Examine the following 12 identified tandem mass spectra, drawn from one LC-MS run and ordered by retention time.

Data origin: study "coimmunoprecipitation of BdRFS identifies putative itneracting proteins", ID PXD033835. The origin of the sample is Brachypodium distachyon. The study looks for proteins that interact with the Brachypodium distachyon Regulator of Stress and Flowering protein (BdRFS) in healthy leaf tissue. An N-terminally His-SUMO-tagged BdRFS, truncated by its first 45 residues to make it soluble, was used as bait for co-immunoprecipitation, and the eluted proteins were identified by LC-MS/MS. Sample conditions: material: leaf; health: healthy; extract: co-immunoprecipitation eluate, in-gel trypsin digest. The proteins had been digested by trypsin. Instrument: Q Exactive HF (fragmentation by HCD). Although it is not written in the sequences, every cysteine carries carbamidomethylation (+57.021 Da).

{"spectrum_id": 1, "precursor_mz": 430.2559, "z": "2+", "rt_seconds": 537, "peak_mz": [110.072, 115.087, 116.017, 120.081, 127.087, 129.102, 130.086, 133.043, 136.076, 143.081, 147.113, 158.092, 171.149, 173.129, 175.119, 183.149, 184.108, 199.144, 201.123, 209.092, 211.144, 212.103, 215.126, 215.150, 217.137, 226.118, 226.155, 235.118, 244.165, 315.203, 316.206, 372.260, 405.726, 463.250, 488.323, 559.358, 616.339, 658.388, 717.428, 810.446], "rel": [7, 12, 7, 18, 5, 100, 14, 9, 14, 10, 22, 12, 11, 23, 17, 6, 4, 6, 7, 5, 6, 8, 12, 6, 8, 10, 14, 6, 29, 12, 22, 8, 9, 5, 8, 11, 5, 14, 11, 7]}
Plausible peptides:
1. AASAALSLR 99%
Peak identities: 115.087 a2 | 143.081 b2 | 158.092 y1-NH3 | 175.119 y1 | 212.103 b3-H2O | 488.323 y4 | 559.358 y5 | 717.428 y7

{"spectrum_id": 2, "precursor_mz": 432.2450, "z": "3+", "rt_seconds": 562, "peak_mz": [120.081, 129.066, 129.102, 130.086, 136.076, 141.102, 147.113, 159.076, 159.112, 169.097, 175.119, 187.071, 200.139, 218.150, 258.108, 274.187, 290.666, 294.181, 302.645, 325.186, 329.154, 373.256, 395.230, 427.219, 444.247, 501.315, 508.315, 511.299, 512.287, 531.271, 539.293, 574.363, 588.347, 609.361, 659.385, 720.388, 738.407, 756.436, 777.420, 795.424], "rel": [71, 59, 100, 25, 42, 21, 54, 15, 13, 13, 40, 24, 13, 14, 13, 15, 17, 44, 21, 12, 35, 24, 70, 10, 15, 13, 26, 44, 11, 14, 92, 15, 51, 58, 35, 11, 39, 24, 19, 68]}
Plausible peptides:
1. DRGPLPASQVVR 99%
Peak identities: 175.119 y1 | 274.187 y2 | 329.154 b3 | 373.256 y3 | 501.315 y4 | 511.299 a5 | 539.293 b5 | 588.347 y5 | 659.385 y6 | 756.436 y7

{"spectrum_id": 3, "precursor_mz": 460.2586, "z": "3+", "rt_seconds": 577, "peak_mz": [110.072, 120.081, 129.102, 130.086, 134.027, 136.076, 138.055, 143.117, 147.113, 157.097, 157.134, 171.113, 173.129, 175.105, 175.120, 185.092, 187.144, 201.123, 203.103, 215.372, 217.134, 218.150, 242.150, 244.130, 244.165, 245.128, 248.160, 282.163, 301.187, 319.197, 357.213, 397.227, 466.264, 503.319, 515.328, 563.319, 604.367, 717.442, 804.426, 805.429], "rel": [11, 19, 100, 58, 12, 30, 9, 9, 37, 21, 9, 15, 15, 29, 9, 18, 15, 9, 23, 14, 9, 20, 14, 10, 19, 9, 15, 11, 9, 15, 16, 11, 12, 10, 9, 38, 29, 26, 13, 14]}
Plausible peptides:
1. KLESSTAVPFTAK 90%
Peak identities: 120.081 imm(F) | 129.102 y1-H2O | 130.086 y1-NH3 | 147.113 y1 | 201.123 y2-NH3 | 218.150 y2 | 282.163 y5++ | 301.187 y3-H2O | 319.197 y3 | 466.264 y4 | 563.319 y5

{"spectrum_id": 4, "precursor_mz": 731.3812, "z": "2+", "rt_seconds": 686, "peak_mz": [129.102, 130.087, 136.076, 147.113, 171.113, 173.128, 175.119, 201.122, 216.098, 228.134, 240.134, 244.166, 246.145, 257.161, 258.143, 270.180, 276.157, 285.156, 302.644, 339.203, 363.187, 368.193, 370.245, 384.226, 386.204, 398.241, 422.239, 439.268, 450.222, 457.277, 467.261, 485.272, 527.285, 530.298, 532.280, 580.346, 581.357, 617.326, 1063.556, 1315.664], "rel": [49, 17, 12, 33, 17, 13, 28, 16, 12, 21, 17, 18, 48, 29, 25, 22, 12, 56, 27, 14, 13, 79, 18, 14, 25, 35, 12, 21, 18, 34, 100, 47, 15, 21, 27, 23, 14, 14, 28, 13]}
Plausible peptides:
1. LDRDQLASLSSEK 90%
Peak identities: 129.102 y1-H2O | 130.087 y1-NH3 | 147.113 y1 | 201.122 a2 | 258.143 y2-H2O | 276.157 y2 | 363.187 y3 | 368.193 b3-NH3 | 450.222 y4 | 617.326 y11++ | 1315.664 b12

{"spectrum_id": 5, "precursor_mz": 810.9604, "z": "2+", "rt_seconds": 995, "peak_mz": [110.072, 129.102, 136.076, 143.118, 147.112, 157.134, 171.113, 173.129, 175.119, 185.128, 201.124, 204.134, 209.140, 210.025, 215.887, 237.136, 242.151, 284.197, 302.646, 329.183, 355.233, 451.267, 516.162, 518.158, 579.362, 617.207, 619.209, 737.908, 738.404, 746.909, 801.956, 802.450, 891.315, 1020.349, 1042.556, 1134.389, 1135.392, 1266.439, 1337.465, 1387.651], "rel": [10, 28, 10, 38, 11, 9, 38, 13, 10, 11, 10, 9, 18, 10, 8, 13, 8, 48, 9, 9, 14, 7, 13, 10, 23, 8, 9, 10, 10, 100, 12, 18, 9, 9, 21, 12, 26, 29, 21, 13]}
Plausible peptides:
1. SIAGIVTERDYLRK 90%
Peak identities: 129.102 y1-H2O | 136.076 imm(Y) | 147.112 y1 | 173.129 a2 | 201.124 b2 | 329.183 b4 | 579.362 y4 | 737.908 b13++ | 738.404 b13++ 13C | 801.956 parent-H2O++ | 802.450 parent-NH3++ | 1042.556 b10

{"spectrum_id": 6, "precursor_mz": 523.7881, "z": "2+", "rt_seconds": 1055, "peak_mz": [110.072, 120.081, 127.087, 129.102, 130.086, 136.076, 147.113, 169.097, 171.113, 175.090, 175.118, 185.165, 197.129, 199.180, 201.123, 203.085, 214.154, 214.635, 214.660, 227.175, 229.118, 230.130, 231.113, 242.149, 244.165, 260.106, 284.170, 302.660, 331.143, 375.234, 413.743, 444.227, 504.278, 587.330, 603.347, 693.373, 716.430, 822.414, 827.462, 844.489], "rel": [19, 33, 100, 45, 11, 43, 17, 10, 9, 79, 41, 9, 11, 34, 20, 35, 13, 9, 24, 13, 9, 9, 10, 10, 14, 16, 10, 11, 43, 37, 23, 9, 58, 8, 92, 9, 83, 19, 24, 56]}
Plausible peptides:
1. AMQLVESIR 99%
Peak identities: 175.090 a2 | 175.118 y1 | 201.123 internal SI | 203.085 b2 | 214.154 internal QL-CO | 229.118 internal VE | 242.149 internal QL | 260.106 internal MQ | 331.143 b3 | 375.234 y3 | 413.743 y7-H2O++ | 444.227 b4 | 504.278 y4 | 603.347 y5 | 716.430 y6 | 827.462 y7-NH3 | 844.489 y7

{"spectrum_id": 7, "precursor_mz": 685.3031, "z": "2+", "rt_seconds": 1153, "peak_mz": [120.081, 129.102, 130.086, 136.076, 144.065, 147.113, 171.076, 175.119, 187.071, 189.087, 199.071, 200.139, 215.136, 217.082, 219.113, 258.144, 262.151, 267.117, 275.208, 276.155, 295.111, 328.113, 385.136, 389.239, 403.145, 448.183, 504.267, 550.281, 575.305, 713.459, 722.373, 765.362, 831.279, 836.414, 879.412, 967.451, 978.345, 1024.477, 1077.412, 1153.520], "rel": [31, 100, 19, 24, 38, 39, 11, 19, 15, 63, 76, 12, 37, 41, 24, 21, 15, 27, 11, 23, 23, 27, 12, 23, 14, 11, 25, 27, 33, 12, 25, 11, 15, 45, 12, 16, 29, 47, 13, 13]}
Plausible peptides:
1. DTEGMNFADIEK 99%
Peak identities: 120.081 imm(F) | 129.102 y1-H2O | 130.086 y1-NH3 | 147.113 y1 | 187.071 internal EG | 189.087 a2 | 199.071 b2-H2O | 217.082 b2 | 219.113 internal FA | 258.144 y2-H2O | 276.155 y2 | 328.113 b3-H2O | 385.136 b4-H2O | 389.239 y3 | 403.145 b4 | 448.183 internal NFAD | 504.267 y4 | 575.305 y5 | 722.373 y6 | 836.414 y7 | 967.451 y8 | 1024.477 y9 | 1077.412 b10-NH3 | 1153.520 y10

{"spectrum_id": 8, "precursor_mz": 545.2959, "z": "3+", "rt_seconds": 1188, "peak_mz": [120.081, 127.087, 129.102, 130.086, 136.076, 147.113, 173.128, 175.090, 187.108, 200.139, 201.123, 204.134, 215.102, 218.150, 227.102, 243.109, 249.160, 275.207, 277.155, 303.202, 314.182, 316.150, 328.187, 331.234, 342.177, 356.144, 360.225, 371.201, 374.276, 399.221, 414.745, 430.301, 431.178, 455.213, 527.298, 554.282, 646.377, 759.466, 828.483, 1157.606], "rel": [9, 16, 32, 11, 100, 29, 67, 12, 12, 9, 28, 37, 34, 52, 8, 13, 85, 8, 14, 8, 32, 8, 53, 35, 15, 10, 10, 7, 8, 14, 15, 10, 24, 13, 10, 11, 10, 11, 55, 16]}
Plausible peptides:
1. YISIDDVPEEVVKK 90%
Peak identities: 129.102 y1-H2O | 130.086 y1-NH3 | 136.076 imm(Y) | 147.113 y1 | 249.160 a2 | 275.207 y2 | 277.155 b2 | 316.150 internal SID | 328.187 internal EVV | 356.144 internal PEE | 374.276 y3 | 414.745 y7++ | 431.178 internal SIDD | 455.213 internal VPEE | 554.282 internal PEEVV | 828.483 y7 | 1157.606 y10

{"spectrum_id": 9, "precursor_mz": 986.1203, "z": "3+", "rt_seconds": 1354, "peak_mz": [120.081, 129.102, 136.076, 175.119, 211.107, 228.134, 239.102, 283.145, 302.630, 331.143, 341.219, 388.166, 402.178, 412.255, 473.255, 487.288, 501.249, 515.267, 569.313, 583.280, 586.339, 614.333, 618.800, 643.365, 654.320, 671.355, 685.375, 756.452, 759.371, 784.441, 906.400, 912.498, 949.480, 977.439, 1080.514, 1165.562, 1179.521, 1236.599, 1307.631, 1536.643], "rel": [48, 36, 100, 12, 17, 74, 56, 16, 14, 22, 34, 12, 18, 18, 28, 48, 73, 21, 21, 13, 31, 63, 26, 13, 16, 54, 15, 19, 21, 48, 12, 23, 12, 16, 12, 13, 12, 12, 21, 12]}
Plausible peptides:
1. VQLADKYMSEAALGDANSDAM(+15.99)KTGSFYG 90%
Peak identities: 120.081 imm(F) | 136.076 imm(Y) | 211.107 b2-NH3 | 228.134 b2 | 239.102 y2 | 341.219 b3 | 412.255 b4 | 583.280 b10++ | 618.800 b11++ | 654.320 b12++ | 759.371 y7 | 906.400 y8 | 949.480 b8 | 977.439 y9 | 1165.562 b10 | 1236.599 b11 | 1307.631 b12 | 1536.643 y15

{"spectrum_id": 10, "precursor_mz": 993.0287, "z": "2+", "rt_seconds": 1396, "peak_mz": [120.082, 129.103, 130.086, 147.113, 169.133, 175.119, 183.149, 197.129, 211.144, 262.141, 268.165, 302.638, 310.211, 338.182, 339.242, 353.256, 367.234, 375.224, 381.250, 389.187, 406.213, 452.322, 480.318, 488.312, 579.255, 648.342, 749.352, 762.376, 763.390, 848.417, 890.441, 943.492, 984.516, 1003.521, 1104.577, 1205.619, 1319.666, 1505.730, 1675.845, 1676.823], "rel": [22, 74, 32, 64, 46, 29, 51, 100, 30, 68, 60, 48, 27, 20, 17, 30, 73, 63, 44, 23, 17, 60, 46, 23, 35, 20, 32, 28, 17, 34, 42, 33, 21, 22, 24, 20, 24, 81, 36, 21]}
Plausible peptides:
1. VPIGIGENTTIQNCIIDK 99%
Peak identities: 129.103 y1-H2O | 130.086 y1-NH3 | 147.113 y1 | 169.133 a2 | 183.149 internal PI-CO | 197.129 b2 | 211.144 internal PI | 262.141 y2 | 268.165 internal PIG | 310.211 b3 | 339.242 a4 | 367.234 b4 | 375.224 y3 | 381.250 internal PIGI | 452.322 a5 | 480.318 b5 | 488.312 y4 | 648.342 y5 | 762.376 y6 | 763.390 b8-NH3 | 890.441 y7 | 943.492 y17++ | 984.516 parent-NH3++ | 1003.521 y8 | 1104.577 y9 | 1205.619 y10 | 1319.666 y11 | 1505.730 y13 | 1675.845 y15

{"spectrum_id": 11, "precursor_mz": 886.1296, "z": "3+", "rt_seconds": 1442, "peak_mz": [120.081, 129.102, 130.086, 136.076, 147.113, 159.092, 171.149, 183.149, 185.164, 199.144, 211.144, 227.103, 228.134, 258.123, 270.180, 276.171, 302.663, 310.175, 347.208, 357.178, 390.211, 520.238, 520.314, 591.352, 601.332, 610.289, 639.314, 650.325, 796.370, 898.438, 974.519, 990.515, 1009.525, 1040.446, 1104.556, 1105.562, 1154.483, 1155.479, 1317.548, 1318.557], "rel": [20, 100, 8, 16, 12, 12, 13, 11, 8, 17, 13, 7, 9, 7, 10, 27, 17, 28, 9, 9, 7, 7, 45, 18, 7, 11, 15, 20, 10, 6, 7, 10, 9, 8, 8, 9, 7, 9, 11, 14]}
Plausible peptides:
1. FKAEYPIFDKVDVNGENVAPIYK 90%
Peak identities: 120.081 imm(F) | 129.102 y1-H2O | 130.086 y1-NH3 | 136.076 imm(Y) | 147.113 y1 | 276.171 b2 | 310.175 y2 | 347.208 b3 | 520.314 y4 | 591.352 y5 | 601.332 internal PIFDK | 639.314 b5 | 990.515 y9 | 1009.525 y18++ | 1104.556 y10 | 1105.562 y10 13C
Another precursor seems to contribute: VVAWYDNEWGYSQR, charge 2, m/z 886.90; its peaks: 199.144 b2 | 270.180 b3 | 390.211 y3 | 796.370 y6 | 1154.483 y9 | 1317.548 y10

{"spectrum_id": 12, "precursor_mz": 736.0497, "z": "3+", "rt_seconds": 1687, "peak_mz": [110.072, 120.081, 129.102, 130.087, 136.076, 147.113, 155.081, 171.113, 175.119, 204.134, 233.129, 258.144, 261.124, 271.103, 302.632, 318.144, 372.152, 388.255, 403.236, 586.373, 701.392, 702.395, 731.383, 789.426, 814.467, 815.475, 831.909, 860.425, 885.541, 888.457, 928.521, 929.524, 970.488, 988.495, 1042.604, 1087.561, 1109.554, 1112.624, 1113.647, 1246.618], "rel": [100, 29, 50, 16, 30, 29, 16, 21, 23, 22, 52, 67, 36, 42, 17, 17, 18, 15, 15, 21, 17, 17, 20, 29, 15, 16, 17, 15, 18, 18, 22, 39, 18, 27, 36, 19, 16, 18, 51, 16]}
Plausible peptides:
1. LGPYITDTVHFMNESILQK 90%
Peak identities: 110.072 imm(H) | 120.081 imm(F) | 129.102 y1-H2O | 130.087 y1-NH3 | 136.076 imm(Y) | 147.113 y1 | 171.113 b2 | 258.144 y2-NH3 | 318.144 internal GPY | 388.255 y3 | 831.909 y14++ | 888.457 y15++ | 1109.554 y9 | 1246.618 y10